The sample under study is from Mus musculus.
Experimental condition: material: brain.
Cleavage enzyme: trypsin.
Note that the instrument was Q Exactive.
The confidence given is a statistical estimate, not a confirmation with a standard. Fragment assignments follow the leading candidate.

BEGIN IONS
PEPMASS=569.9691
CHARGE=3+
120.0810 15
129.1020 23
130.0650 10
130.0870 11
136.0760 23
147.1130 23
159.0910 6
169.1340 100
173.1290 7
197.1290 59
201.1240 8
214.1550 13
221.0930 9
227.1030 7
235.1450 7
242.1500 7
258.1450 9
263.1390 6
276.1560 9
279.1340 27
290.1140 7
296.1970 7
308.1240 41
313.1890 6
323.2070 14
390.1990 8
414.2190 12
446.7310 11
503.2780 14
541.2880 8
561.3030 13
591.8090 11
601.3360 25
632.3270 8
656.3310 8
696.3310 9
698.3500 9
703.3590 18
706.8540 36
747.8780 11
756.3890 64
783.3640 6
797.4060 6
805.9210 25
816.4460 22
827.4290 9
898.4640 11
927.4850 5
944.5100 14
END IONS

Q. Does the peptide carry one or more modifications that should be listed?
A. None.

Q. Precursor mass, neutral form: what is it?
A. Neutral mass: 1706.885 Da; formula: (m/z − 1.00728) × 3.

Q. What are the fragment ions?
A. 147.1130 -> y1+, 276.1560 -> y2+, 390.1990 -> y3+, 503.2780 -> y4+, 632.3270 -> y5+, 703.3590 -> y6+, 816.4460 -> y7+, 944.5100 -> y8+, 541.2880 -> y9++, 591.8090 -> y10++, 656.3310 -> y11++, 706.8540 -> y12++, 756.3890 -> y13++, 805.9210 -> y14++, 197.1290 -> b2+, 296.1970 -> b3+, 446.7310 -> b8++, 129.1020 -> y1-H2O+, 130.0870 -> y1-NH3+, 258.1450 -> y2-H2O+, 927.4850 -> y8-NH3+, 747.8780 -> y13-NH3++, 797.4060 -> y14-NH3++, 169.1340 -> a2+, 173.1290 -> internal-VT-CO, 201.1240 -> internal-VT, 214.1550 -> internal-QL-CO, 242.1500 -> internal-QL, 313.1890 -> internal-QLA

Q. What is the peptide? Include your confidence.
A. PVVTETHQLAELNEK, 0.99

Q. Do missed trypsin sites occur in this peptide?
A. No.

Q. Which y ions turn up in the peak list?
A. y1, y2, y3, y4, y5, y6, y7, y8, y9, y10, y11, y12, y13 and y14.